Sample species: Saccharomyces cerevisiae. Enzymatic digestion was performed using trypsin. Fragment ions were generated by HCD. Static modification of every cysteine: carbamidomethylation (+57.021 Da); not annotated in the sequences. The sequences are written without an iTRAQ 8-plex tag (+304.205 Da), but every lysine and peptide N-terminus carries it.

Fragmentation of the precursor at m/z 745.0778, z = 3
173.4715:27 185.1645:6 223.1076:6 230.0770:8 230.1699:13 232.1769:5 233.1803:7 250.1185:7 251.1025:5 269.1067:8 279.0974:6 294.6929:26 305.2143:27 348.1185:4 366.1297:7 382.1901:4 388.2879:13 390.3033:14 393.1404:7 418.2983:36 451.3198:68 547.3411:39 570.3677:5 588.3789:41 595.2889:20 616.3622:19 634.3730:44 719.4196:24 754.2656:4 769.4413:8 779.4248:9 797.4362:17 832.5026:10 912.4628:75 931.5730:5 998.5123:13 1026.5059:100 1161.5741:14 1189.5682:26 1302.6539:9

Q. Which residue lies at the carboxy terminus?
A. Residue: lysine (K).

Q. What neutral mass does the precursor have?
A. 2232.212 Da. Working: subtract the proton mass 1.00728 from the m/z, then multiply by 3.

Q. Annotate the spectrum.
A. 451.3198 -> y1, 588.3789 -> y2, 294.6929 -> y2++, 719.4196 -> y3, 832.5026 -> y4, 931.5730 -> y5, 418.2983 -> b1, 547.3411 -> b2, 634.3730 -> b3, 797.4362 -> b4, 912.4628 -> b5, 1026.5059 -> b6, 1189.5682 -> b7, 1302.6539 -> b8, 570.3677 -> y2-H2O, 616.3622 -> b3-H2O, 779.4248 -> b4-H2O, 390.3033 -> a1, 769.4413 -> a4, 998.5123 -> a6, 1161.5741 -> a7, 223.1076 -> int SY-CO, 230.0770 -> int DN, 251.1025 -> int SY, 269.1067 -> int MH, 279.0974 -> int YD, 348.1185 -> int SYD-H2O, 366.1297 -> int SYD, 382.1901 -> int IMH, 393.1404 -> int YDN, 305.2143 -> whole tag

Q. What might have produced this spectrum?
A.
1. IESYDNYLVIMHK, 0.99

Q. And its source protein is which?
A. SED5-binding protein 3 (SFB3, P38810), residues 887 to 899.

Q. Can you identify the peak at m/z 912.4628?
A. The ion b5 accounts for m/z 912.4628: the first 5 residues (IESYD), charge 1+.

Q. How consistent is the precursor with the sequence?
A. The error is +1.9 ppm, given a calculated m/z of 745.0764.